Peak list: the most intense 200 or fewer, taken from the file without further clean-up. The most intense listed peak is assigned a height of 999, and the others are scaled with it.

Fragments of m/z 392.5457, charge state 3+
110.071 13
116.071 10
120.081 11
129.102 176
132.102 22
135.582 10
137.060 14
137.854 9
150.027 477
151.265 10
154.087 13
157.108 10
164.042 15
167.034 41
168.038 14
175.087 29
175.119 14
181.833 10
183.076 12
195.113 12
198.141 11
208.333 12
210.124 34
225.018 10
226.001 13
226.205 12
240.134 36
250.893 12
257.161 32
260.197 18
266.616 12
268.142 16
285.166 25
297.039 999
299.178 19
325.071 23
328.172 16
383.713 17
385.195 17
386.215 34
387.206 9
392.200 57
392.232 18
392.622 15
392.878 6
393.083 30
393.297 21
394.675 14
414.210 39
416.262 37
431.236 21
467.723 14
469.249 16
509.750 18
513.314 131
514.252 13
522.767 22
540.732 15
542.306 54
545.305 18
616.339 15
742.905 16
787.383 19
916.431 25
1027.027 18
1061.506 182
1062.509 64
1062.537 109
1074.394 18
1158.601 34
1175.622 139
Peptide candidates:
  RQEKMNEKI (90%)
Calculated mass: 1174.6128 Da
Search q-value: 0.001
Source protein: U3 small nucleolar ribonucleoprotein protein MPP10 (MPHOSPH10, O00566)
Organism: Homo sapiens
Neutral mass: 1174.615 Da
Explained peaks: 132.102 is y(1); 260.197 is y(2); 285.166 is b(2); 414.210 is b(3); 542.306 is b(4); 787.383 is b(6); 916.431 is b(7); 522.767 is b(8)(2+); 268.142 is b(2)-NH3; 328.172 is b(5)-H2O(2+); 385.195 is b(6)-H2O(2+); 514.252 is b(8)-NH3(2+); 386.215 is a(3); 1175.622 is parent

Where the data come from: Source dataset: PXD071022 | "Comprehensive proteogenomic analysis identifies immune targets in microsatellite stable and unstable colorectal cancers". Sampled organism(s): Homo sapiens. Conditions of this sample: material: primary tumor tissue (colon); clinical group: mucinous adenocarcinoma; extract: HLA class I peptides (W6/32 immunoprecipitation). These are peptides measured without any protease digest. Instrument used: Orbitrap Ascend.